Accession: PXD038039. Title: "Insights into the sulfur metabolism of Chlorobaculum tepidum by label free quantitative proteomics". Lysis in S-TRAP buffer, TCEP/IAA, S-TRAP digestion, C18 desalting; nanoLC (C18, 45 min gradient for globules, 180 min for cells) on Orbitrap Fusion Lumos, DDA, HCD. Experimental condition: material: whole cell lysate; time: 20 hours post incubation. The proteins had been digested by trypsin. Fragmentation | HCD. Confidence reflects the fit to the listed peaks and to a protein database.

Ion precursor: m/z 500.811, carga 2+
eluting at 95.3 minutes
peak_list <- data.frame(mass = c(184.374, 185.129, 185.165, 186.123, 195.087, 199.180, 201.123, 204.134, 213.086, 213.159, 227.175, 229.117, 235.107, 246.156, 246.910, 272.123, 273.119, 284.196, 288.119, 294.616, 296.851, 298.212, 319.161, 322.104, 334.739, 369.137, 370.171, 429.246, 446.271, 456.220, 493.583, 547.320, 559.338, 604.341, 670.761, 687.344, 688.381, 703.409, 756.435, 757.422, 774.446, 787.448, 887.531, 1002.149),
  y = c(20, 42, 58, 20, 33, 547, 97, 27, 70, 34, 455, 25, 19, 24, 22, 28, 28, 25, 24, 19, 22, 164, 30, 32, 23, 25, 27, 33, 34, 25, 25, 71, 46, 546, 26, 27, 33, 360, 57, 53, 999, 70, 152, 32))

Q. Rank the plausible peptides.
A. ILAVGTSALR [secure]

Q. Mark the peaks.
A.
185.13: internal LA
199.18: a2+
227.18: b2+
284.20: internal LAV
298.21: b3+
429.25: y4-NH3+
446.27: y4+
547.32: y5+
604.34: y6+
703.41: y7+
756.44: y8-H2O+
757.42: y8-NH3+
774.45: y8+
887.53: y9+

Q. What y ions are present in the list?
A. y4, y5, y6, y7, y8 and y9.